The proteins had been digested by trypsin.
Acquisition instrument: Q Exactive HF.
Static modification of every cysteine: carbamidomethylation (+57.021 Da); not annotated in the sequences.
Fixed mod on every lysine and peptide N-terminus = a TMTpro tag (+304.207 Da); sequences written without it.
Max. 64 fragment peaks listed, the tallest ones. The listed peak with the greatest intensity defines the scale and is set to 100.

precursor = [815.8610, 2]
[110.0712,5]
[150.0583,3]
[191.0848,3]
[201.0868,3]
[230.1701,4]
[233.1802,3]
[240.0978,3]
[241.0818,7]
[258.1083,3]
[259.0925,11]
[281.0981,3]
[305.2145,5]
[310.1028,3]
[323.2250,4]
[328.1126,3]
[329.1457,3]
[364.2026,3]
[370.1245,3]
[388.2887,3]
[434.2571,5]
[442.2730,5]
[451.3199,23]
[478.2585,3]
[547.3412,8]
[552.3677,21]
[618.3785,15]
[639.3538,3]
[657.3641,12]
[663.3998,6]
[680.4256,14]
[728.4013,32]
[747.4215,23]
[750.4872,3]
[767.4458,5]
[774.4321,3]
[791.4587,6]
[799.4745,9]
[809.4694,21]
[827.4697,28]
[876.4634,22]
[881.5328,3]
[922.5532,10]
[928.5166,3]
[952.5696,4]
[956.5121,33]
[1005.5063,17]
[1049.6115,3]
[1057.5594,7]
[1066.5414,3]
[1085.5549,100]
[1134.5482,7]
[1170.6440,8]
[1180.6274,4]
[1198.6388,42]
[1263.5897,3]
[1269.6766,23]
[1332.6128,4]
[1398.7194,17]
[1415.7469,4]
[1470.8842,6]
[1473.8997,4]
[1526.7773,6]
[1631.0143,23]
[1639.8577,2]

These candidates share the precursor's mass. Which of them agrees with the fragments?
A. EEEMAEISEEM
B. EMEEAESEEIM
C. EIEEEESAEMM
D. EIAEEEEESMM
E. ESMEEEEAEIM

It's D: EIAEEEEESMM. Ion matches (b and y): 2 for A, 2 for B, 4 for C, 10 for D and 2 for E.

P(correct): 99%
Marked peaks: y1 = 150.0583; y2 = 281.0981; b1 = 434.2571; b2 = 547.3412; b3 = 618.3785; b4 = 747.4215; b5 = 876.4634; b6 = 1005.5063; b7 = 1134.5482; b8 = 1263.5897; b9-H2O = 1332.6128; cleaved tag = 305.2145